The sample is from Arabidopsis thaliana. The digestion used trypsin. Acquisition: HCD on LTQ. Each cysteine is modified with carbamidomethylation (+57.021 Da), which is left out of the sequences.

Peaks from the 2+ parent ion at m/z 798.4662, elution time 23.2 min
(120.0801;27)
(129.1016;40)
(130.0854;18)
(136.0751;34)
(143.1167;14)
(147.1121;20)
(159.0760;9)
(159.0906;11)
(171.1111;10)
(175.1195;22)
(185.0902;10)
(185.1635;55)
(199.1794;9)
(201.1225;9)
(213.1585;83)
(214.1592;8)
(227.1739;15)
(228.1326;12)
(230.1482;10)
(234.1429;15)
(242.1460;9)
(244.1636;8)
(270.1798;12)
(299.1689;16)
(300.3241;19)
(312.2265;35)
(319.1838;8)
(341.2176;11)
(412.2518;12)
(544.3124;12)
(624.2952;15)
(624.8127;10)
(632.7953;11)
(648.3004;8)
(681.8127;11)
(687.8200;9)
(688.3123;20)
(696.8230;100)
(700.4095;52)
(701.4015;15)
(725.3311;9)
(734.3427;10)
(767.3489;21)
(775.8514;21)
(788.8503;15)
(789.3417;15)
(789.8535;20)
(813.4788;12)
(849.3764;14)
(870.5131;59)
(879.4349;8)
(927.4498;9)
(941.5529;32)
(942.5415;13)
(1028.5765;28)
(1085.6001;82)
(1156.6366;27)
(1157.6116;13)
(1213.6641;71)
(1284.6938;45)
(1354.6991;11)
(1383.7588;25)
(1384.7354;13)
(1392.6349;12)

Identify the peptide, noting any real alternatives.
{"IVVAGAGSAGIGVLNAAR": 0.99}

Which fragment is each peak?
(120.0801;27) ?
(129.1016;40) ?
(130.0854;18) ?
(136.0751;34) ?
(143.1167;14) int(VA-CO)
(147.1121;20) ?
(159.0760;9) int(SA)
(159.0906;11) ?
(171.1111;10) int(VA)
(175.1195;22) y1
(185.0902;10) ?
(185.1635;55) a2
(199.1794;9) ?
(201.1225;9) ?
(213.1585;83) b2
(214.1592;8) b2+i
(227.1739;15) ?
(228.1326;12) int(LN)
(230.1482;10) ?
(234.1429;15) ?
(242.1460;9) ?
(244.1636;8) ?
(270.1798;12) int(VVA)
(299.1689;16) int(LNA)
(300.3241;19) ?
(312.2265;35) b3
(319.1838;8) ?
(341.2176;11) ?
(412.2518;12) ?
(544.3124;12) y5
(624.2952;15) ?
(624.8127;10) ?
(632.7953;11) ?
(648.3004;8) ?
(681.8127;11) ?
(687.8200;9) ?
(688.3123;20) ?
(696.8230;100) ?
(700.4095;52) y7
(701.4015;15) ?
(725.3311;9) ?
(734.3427;10) ?
(767.3489;21) ?
(775.8514;21) ?
(788.8503;15) ?
(789.3417;15) ?
(789.8535;20) ?
(813.4788;12) y8
(849.3764;14) ?
(870.5131;59) y9
(879.4349;8) ?
(927.4498;9) ?
(941.5529;32) y10
(942.5415;13) ?
(1028.5765;28) y11
(1085.6001;82) y12
(1156.6366;27) y13
(1157.6116;13) ?
(1213.6641;71) y14
(1284.6938;45) y15
(1354.6991;11) ?
(1383.7588;25) y16
(1384.7354;13) ?
(1392.6349;12) ?

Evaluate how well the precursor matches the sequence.
We calculate m/z 798.4650, so the error is +1.5 ppm.

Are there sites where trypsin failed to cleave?
Missed sites: 0.